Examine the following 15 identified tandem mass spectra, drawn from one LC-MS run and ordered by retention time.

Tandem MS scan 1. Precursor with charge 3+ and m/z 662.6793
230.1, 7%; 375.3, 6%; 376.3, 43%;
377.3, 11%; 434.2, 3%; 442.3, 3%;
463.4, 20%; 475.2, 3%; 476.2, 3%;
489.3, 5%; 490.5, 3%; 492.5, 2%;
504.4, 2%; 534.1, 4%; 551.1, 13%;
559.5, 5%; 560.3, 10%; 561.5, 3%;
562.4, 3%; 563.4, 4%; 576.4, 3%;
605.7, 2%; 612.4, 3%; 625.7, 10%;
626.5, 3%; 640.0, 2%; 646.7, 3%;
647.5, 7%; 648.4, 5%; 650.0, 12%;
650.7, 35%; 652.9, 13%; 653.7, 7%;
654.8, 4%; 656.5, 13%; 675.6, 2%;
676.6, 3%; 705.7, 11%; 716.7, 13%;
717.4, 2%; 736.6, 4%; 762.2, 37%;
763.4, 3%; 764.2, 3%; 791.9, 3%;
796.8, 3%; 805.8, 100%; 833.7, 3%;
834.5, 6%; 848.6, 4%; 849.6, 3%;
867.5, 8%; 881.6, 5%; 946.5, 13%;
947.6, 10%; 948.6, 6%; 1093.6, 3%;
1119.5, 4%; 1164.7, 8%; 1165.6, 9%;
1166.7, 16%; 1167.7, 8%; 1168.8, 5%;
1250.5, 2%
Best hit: [TMT6plex]-ETVSAESSVMC[Carbamidomethyl]LSK[TMT6plex] - 0.99
Interpreted peaks: 376.3 -> y_1 | 463.4 -> y_2 | 576.4 -> y_3 | 736.6 -> y_4 | 867.5 -> y_5 | 717.4 -> b_5 | 1119.5 -> b_9 | 560.3 -> b_9++ | 1250.5 -> b_10 | 625.7 -> b_10++ | 762.2 -> b_12++ | 805.8 -> b_13++ | 442.3 -> b_2-H2O | 705.7 -> b_11++ or y_11-H2O++ | 377.3 -> y_1 M+1

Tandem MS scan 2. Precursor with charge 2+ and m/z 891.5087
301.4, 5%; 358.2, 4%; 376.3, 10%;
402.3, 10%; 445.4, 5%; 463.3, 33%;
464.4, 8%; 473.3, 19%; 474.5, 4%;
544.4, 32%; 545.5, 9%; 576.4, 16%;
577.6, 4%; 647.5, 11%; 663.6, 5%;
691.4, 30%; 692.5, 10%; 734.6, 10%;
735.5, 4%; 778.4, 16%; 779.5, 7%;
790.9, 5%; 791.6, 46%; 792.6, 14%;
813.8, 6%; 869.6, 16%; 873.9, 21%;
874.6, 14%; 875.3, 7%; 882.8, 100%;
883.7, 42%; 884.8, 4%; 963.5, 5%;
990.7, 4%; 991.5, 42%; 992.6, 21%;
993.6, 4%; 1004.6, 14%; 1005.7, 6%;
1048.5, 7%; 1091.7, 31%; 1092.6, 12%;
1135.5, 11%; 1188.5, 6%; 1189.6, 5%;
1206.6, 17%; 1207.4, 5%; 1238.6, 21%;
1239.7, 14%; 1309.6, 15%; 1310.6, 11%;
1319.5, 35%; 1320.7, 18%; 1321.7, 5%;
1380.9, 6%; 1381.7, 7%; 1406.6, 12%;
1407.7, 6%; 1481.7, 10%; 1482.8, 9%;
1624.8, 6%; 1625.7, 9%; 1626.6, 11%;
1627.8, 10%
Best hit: [TMT6plex]-ATAAFSNVGSAISK[TMT6plex] - 0.99
Interpreted peaks: 376.3 -> y_1 | 463.3 -> y_2 | 576.4 -> y_3 | 647.5 -> y_4 | 734.6 -> y_5 | 791.6 -> y_6 | 1004.6 -> y_8 | 1091.7 -> y_9 | 1238.6 -> y_10 | 1380.9 -> y_12 | 402.3 -> b_2 | 473.3 -> b_3 | 544.4 -> b_4 | 691.4 -> b_5 | 778.4 -> b_6 | 991.5 -> b_8 | 1048.5 -> b_9 | 1135.5 -> b_10 | 1206.6 -> b_11 | 1319.5 -> b_12 | 1406.6 -> b_13 | 358.2 -> y_1-H2O | 875.3 -> b_7-NH3 | 1188.5 -> b_11-H2O | 963.5 -> a_8 | 882.8 -> p-H2O++ | 464.4 -> y_2 M+1 | 474.5 -> b_3 M+1 | 545.5 -> b_4 M+1 | 577.6 -> y_3 M+1 | 692.5 -> b_5 M+1 | 735.5 -> y_5 M+1 | 779.5 -> b_6 M+1 | 792.6 -> y_6 M+1 | 992.6 -> b_8 M+1 | 1005.7 -> y_8 M+1 | 1092.6 -> y_9 M+1 | 1207.4 -> b_11 M+1 | 1239.7 -> y_10 M+1 | 1320.7 -> b_12 M+1 | 1407.7 -> b_13 M+1

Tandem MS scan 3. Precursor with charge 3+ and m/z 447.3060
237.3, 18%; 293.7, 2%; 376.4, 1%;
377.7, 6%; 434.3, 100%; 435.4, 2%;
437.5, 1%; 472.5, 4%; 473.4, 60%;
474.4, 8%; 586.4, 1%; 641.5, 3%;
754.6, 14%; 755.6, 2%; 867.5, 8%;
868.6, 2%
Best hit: [Acetyl]-LQLK[TMT6plex]IPK[TMT6plex] - 0.99
Interpreted peaks: 376.4 -> y_1 | 473.4 -> y_2 | 237.3 -> y_2++ | 586.4 -> y_3 | 293.7 -> y_3++ | 472.5 -> y_4++ | 754.6 -> b_4 | 377.7 -> b_4++ | 867.5 -> b_5 | 434.3 -> b_5++ | 474.4 -> y_2 M+1 | 755.6 -> b_4 M+1 | 868.6 -> b_5 M+1

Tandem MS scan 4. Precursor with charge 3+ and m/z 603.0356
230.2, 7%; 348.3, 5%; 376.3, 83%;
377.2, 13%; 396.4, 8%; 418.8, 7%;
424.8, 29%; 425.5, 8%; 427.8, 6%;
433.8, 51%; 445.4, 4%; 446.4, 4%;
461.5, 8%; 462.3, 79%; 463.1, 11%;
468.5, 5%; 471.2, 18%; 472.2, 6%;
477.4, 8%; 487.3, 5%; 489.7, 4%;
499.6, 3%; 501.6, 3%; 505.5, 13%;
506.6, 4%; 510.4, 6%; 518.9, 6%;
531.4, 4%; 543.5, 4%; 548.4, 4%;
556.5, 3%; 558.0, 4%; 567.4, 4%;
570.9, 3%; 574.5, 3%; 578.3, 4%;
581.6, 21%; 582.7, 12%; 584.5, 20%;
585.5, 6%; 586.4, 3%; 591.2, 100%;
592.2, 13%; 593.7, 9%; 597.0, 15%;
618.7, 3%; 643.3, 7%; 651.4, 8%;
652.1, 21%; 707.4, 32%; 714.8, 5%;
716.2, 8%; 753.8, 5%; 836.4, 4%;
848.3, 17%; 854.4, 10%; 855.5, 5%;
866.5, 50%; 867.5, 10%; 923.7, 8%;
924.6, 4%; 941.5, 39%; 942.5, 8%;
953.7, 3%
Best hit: [TMT6plex]-LLIIATSPYTEK[TMT6plex] - 0.90
Interpreted peaks: 376.3 -> y_1 | 505.5 -> y_2 | 866.5 -> y_5 | 433.8 -> y_5++ | 953.7 -> y_6 | 477.4 -> y_6++ | 854.4 -> b_6 | 427.8 -> b_6++ | 941.5 -> b_7 | 471.2 -> b_7++ | 652.1 -> b_10++ | 716.2 -> b_11++ | 487.3 -> y_2-H2O | 923.7 -> b_7-H2O | 462.3 -> b_7-H2O++ | 707.4 -> b_11-H2O++ | 597.0 -> p-H2O+++ | 377.2 -> y_1 M+1 | 506.6 -> y_2 M+1 | 855.5 -> b_6 M+1 | 867.5 -> y_5 M+1 | 924.6 -> b_7-H2O M+1 | 942.5 -> b_7 M+1

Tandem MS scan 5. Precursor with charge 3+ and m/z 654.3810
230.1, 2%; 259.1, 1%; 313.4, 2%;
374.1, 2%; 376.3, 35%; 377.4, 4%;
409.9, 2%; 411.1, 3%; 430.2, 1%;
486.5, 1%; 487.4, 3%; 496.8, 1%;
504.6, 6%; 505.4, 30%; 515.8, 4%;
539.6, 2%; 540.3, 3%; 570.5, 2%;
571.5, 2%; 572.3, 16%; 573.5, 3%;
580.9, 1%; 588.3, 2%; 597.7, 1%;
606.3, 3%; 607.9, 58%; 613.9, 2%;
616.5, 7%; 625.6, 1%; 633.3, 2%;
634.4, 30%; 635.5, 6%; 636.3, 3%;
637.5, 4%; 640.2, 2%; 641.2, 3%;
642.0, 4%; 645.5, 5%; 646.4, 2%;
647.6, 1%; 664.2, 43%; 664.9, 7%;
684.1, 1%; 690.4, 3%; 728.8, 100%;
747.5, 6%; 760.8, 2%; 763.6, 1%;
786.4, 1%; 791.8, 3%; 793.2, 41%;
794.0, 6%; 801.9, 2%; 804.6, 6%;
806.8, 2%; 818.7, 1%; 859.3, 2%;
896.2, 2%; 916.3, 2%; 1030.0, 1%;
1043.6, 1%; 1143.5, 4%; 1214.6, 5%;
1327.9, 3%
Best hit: [TMT6plex]-IAYINPELALEEK[TMT6plex] - 0.99
Interpreted peaks: 376.3 -> y_1 | 505.4 -> y_2 | 634.4 -> y_3 | 747.5 -> y_4 | 690.4 -> b_4 | 804.6 -> b_5 | 515.8 -> b_7++ | 572.3 -> b_8++ | 1214.6 -> b_9 | 607.9 -> b_9++ | 1327.9 -> b_10 | 664.2 -> b_10++ | 728.8 -> b_11++ | 793.2 -> b_12++ | 487.4 -> y_2-H2O | 616.5 -> y_3-H2O | 377.4 -> y_1 M+1 | 635.5 -> y_3 M+1

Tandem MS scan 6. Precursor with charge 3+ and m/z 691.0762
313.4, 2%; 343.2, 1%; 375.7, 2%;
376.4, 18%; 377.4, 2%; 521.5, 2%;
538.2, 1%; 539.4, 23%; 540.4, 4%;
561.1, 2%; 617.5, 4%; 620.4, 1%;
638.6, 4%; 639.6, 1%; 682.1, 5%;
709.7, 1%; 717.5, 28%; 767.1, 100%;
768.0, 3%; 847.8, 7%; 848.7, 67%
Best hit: [TMT6plex]-LPGAQPVEVLEAVYK[TMT6plex] - 0.90
Interpreted peaks: 376.4 -> y_1 | 539.4 -> y_2 | 638.6 -> y_3 | 617.5 -> b_10++ | 682.1 -> b_11++ | 717.5 -> b_12++ | 767.1 -> b_13++ | 848.7 -> b_14++ | 521.5 -> y_2-H2O | 377.4 -> y_1 M+1 | 540.4 -> y_2 M+1 | 639.6 -> y_3 M+1

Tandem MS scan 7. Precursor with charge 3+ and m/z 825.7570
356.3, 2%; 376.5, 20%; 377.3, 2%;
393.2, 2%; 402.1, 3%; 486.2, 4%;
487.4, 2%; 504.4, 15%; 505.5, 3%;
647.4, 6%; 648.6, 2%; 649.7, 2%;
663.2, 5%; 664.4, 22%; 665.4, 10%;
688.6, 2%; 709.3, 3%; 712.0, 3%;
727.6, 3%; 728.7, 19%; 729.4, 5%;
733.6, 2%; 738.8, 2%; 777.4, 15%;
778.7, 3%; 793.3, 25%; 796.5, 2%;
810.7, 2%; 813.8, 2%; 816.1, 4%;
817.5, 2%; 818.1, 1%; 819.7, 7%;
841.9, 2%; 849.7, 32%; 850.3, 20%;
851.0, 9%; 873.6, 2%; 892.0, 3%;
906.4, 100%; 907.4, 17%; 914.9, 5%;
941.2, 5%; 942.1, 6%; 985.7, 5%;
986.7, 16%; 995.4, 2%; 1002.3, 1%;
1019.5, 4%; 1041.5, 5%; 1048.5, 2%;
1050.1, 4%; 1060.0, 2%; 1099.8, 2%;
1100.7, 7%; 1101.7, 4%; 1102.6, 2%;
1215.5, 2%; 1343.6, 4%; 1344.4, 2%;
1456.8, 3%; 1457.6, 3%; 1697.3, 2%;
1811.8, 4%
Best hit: [TMT6plex]-YYGGAEMVDQIELLC[Carbamidomethyl]QK[TMT6plex] - 0.99
Interpreted peaks: 376.5 -> y_1 | 504.4 -> y_2 | 664.4 -> y_3 | 777.4 -> y_4 | 1019.5 -> y_6 | 1100.7 -> b_8 | 1343.6 -> b_10 | 1456.8 -> b_11 | 793.3 -> b_12++ | 849.7 -> b_13++ | 1811.8 -> b_14 | 906.4 -> b_14++ | 986.7 -> b_15++ | 647.4 -> y_3-NH3 | 377.3 -> y_1 M+1 | 505.5 -> y_2 M+1 | 665.4 -> y_3 M+1 | 1101.7 -> b_8 M+1 | 1457.6 -> b_11 M+1

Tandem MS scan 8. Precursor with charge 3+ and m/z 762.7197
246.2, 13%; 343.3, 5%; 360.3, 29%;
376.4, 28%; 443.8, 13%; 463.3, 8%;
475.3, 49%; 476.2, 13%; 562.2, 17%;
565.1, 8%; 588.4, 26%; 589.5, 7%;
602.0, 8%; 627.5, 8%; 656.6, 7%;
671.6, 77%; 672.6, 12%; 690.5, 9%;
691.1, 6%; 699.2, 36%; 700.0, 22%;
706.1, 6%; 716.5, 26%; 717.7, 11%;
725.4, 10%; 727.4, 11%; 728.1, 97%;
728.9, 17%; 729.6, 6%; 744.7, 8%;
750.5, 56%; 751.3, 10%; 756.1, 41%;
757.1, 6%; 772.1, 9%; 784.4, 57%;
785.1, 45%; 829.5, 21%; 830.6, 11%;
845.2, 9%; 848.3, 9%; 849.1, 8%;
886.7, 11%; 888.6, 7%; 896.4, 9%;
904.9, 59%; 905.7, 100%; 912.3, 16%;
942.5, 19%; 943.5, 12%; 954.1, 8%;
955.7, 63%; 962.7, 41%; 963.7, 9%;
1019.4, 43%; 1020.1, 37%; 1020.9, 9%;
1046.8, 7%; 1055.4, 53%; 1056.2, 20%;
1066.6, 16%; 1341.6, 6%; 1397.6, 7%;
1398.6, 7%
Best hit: [TMT6plex]-YQDLFAVGMGSYDFSK[TMT6plex] - 0.90
Interpreted peaks: 376.4 -> y_1 | 463.3 -> y_2 | 725.4 -> y_4 | 888.6 -> y_5 | 896.4 -> b_5 | 1066.6 -> b_7 | 562.2 -> b_8++ | 656.6 -> b_10++ | 1398.6 -> b_11 | 912.3 -> b_14++ | 955.7 -> b_15++ | 602.0 -> y_9-H2O++ | 691.1 -> b_11-H2O++

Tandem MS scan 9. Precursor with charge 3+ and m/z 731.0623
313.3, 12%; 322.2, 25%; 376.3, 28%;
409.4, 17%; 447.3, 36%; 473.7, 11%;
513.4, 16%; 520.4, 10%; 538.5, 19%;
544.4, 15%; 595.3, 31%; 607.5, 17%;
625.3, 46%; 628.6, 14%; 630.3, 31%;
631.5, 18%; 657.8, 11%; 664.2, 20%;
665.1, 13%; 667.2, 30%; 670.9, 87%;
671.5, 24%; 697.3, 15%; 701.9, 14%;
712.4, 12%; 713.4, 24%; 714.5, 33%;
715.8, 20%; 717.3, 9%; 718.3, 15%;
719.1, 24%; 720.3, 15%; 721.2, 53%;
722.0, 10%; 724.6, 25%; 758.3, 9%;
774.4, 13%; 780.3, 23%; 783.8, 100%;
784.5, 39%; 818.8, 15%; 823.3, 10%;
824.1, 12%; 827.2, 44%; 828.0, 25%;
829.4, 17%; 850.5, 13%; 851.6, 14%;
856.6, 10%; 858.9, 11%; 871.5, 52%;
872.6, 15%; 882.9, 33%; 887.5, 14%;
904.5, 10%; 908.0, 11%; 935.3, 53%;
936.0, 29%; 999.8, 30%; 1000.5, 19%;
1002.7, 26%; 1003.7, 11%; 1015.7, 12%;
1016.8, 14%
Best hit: [TMT6plex]-SLNTELDPQLILSESFR - 0.99
Interpreted peaks: 322.2 -> y_2 | 409.4 -> y_3 | 625.3 -> y_5 | 851.6 -> y_7 | 595.3 -> y_10++ | 544.4 -> b_3 | 887.5 -> b_6 | 1002.7 -> b_7 | 670.9 -> b_10++ | 783.8 -> b_12++ | 827.2 -> b_13++ | 935.3 -> b_15++ | 774.4 -> b_5 or y_13++ | 1003.7 -> b_7 M+1

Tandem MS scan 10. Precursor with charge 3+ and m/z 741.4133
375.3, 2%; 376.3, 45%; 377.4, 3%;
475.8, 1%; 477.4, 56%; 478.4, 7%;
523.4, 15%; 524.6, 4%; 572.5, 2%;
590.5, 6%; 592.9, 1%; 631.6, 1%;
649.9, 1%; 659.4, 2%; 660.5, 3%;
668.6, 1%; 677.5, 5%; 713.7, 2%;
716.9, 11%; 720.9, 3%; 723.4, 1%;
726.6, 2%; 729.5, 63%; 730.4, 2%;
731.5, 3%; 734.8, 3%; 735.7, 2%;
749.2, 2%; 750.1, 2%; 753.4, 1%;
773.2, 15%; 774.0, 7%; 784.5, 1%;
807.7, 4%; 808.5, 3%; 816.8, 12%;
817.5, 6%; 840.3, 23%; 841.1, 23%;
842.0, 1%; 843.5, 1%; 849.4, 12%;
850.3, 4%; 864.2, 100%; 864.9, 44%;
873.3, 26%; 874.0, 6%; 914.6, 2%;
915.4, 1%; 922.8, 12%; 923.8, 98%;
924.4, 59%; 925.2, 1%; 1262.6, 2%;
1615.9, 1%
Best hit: [TMT6plex]-GSLVDDDSMIGILSITK[TMT6plex] - 0.90
Interpreted peaks: 376.3 -> y_1 | 477.4 -> y_2 | 590.5 -> y_3 | 677.5 -> y_4 | 1262.6 -> b_10 | 716.9 -> b_12++ | 773.2 -> b_13++ | 816.8 -> b_14++ | 873.3 -> b_15++ | 923.8 -> b_16++ | 864.9 -> b_15-H2O++ | 377.4 -> y_1 M+1 | 478.4 -> y_2 M+1

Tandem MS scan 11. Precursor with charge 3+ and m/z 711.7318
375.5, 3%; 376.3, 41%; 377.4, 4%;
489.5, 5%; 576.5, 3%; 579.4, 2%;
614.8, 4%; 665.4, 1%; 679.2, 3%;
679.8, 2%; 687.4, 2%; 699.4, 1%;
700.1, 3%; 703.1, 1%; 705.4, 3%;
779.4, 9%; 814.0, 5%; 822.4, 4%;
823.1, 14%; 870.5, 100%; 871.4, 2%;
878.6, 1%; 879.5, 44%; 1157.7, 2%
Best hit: [TMT6plex]-LQLIMEAEAEAESIK[TMT6plex] - 0.90
Interpreted peaks: 376.3 -> y_1 | 489.5 -> y_2 | 576.5 -> y_3 | 705.4 -> y_4 | 1157.7 -> b_8 | 579.4 -> b_8++ | 614.8 -> b_9++ | 779.4 -> b_12++ | 879.5 -> b_14++ | 814.0 -> b_13-H2O++ | 870.5 -> b_14-H2O++ | 823.1 -> b_13++ or y_13-H2O++ | 377.4 -> y_1 M+1

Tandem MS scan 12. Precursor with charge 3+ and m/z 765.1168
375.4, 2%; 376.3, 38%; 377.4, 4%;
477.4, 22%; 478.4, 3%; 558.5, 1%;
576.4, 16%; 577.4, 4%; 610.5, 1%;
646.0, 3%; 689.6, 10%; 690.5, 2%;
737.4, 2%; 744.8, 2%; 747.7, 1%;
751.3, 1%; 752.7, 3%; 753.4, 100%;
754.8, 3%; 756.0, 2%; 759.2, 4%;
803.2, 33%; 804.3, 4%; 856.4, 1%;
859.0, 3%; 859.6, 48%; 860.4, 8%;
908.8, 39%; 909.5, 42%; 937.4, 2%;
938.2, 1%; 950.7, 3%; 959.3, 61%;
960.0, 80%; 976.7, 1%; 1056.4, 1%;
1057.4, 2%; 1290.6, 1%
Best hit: [TMT6plex]-IGDVLESIYASNLIVTK[TMT6plex] - 0.90
Interpreted peaks: 376.3 -> y_1 | 477.4 -> y_2 | 576.4 -> y_3 | 689.6 -> y_4 | 646.0 -> b_10++ | 803.2 -> b_13++ | 859.6 -> b_14++ | 908.8 -> b_15++ | 960.0 -> b_16++ | 950.7 -> b_16-H2O++ | 759.2 -> p-H2O+++ | 377.4 -> y_1 M+1 | 478.4 -> y_2 M+1 | 577.4 -> y_3 M+1 | 690.5 -> y_4 M+1

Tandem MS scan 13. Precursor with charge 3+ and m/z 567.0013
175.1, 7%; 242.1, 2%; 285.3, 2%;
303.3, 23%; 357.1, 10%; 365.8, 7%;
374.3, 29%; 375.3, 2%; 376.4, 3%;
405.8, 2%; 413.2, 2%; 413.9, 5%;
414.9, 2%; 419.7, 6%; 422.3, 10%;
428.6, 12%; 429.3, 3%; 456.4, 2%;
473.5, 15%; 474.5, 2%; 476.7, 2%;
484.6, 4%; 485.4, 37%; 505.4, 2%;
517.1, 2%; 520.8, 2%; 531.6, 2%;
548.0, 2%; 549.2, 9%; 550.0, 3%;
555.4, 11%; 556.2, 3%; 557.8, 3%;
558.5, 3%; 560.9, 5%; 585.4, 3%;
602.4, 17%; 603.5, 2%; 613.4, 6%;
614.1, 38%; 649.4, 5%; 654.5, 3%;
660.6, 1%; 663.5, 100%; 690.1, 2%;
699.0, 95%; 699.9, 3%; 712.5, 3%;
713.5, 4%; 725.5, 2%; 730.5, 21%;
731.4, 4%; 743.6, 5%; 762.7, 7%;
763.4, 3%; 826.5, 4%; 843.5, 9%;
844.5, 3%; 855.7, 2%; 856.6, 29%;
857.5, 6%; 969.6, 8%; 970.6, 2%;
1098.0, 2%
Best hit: [TMT6plex]-ALLDTIIQEVAQR - 0.99
Interpreted peaks: 175.1 -> y_1 | 303.3 -> y_2 | 374.3 -> y_3 | 473.5 -> y_4 | 602.4 -> y_5 | 730.5 -> y_6 | 365.8 -> y_6++ | 843.5 -> y_7 | 422.3 -> y_7++ | 743.6 -> b_5 | 856.6 -> b_6 | 428.6 -> b_6++ | 969.6 -> b_7 | 485.4 -> b_7++ | 549.2 -> b_8++ | 614.1 -> b_9++ | 663.5 -> b_10++ | 699.0 -> b_11++ | 585.4 -> y_5-NH3 | 712.5 -> y_6-H2O | 826.5 -> y_7-NH3 | 725.5 -> b_5-H2O | 654.5 -> b_10-H2O++ | 690.1 -> b_11-H2O++ | 375.3 -> y_3 M+1 | 474.5 -> y_4 M+1 | 603.5 -> y_5 M+1 | 731.4 -> y_6 M+1 | 844.5 -> y_7 M+1 | 857.5 -> b_6 M+1 | 970.6 -> b_7 M+1

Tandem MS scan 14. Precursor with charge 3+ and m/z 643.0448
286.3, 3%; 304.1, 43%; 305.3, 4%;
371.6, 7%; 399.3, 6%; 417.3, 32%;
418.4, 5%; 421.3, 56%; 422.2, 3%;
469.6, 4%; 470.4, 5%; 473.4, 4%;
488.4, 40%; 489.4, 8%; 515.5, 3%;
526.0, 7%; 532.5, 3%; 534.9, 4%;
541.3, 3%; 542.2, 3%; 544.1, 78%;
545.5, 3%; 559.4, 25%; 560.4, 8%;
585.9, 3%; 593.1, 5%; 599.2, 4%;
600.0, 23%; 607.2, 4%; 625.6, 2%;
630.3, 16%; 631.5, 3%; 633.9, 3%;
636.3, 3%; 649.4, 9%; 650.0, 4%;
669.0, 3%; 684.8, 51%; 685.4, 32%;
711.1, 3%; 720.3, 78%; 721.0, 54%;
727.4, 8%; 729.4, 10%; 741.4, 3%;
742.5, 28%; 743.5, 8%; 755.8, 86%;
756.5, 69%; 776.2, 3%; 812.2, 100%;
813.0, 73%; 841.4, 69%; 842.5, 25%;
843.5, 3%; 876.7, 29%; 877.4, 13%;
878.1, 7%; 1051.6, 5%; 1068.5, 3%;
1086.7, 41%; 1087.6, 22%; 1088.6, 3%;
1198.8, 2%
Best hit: [TMT6plex]-GIDQVVPLFVAAALER - 0.99
Interpreted peaks: 304.1 -> y_2 | 417.3 -> y_3 | 488.4 -> y_4 | 559.4 -> y_5 | 630.3 -> y_6 | 729.4 -> y_7 | 876.7 -> y_8 | 1086.7 -> y_10 | 544.1 -> y_10++ | 515.5 -> b_3 | 742.5 -> b_5 | 841.4 -> b_6 | 1051.6 -> b_8 | 1198.8 -> b_9 | 600.0 -> b_9++ | 649.4 -> b_10++ | 684.8 -> b_11++ | 720.3 -> b_12++ | 877.4 -> b_15++ | 286.3 -> y_2-H2O | 399.3 -> y_3-H2O | 541.3 -> y_5-H2O | 812.2 -> b_14++ or y_15-H2O++ | 418.4 -> y_3 M+1 | 489.4 -> y_4 M+1 | 560.4 -> y_5 M+1 | 743.5 -> b_5 M+1 | 842.5 -> b_6 M+1 | 1087.6 -> y_10 M+1

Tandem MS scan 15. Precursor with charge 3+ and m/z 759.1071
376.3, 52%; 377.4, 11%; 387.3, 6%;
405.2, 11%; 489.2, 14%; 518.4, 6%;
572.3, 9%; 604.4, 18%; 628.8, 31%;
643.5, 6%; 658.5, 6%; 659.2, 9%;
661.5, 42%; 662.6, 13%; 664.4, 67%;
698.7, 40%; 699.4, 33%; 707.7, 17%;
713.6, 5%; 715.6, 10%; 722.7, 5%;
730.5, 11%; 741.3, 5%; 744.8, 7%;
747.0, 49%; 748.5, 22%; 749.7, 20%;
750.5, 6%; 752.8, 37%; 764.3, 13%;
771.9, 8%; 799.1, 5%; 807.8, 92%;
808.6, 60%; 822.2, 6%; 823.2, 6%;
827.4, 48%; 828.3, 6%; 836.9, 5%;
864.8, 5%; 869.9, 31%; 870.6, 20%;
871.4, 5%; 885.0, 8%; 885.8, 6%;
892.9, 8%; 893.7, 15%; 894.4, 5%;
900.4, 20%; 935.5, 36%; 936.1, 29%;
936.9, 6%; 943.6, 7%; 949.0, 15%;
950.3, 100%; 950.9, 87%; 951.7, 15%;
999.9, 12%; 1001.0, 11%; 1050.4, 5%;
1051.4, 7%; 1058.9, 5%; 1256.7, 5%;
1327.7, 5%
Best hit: [TMT6plex]-AVETLSIEALASLSGDLK[TMT6plex] - 0.90
Interpreted peaks: 376.3 -> y_1 | 604.4 -> y_3 | 661.5 -> y_4 | 748.5 -> y_5 | 943.6 -> b_7 | 572.3 -> b_9++ | 1256.7 -> b_10 | 628.8 -> b_10++ | 1327.7 -> b_11 | 664.4 -> b_11++ | 807.8 -> b_14++ | 950.9 -> b_17++ | 643.5 -> y_4-H2O | 730.5 -> y_5-H2O | 799.1 -> b_14-H2O++ | 885.0 -> b_16-H2O++ | 377.4 -> y_1 M+1 | 662.6 -> y_4 M+1

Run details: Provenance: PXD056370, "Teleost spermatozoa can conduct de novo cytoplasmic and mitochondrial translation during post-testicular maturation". The sample under study is from Sparus aurata. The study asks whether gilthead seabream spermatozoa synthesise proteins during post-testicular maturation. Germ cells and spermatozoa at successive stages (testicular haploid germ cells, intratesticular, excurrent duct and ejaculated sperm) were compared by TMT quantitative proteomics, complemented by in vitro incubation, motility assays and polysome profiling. enzyme=trypsin. These are CID spectra. Low-resolution MS/MS; allow 0.5 m/z on fragment masses.